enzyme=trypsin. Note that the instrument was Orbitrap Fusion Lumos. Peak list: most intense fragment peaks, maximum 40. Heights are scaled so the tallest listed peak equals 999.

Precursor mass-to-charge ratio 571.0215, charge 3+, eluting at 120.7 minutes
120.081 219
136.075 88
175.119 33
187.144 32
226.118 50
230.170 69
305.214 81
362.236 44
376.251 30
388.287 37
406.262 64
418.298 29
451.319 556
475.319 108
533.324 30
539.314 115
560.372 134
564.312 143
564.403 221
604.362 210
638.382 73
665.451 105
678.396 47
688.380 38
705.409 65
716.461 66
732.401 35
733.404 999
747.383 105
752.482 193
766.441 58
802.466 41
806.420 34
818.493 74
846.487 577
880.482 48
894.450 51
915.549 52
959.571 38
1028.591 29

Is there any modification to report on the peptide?
Yes, namely a TMTpro tag on the N-terminus and a TMTpro tag on K10.

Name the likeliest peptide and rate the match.
1. (+304.21)-GLEELISTLK(+304.21) 99%

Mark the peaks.
y(1) +K(+304.21) (451.319); y(2) +L (564.403); y(3) +T (665.451); y(4) +S (752.482); b(1) +(+304.21)-G (362.236); b(2) +L (475.319); b(3) +E (604.362); b(4) +E (733.404); b(5) +L (846.487); b(6) +I (959.571); b(7)-H2O (1028.591); a(4) (705.409); a(5) (818.493); cleaved tag (305.214)

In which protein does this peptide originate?
Centrosomal protein of 290 kDa (Cep290, Q6A078), residues 1321 to 1330.

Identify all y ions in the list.
y1, y2, y3 and y4.

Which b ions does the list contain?
b1, b2, b3, b4, b5 and b6.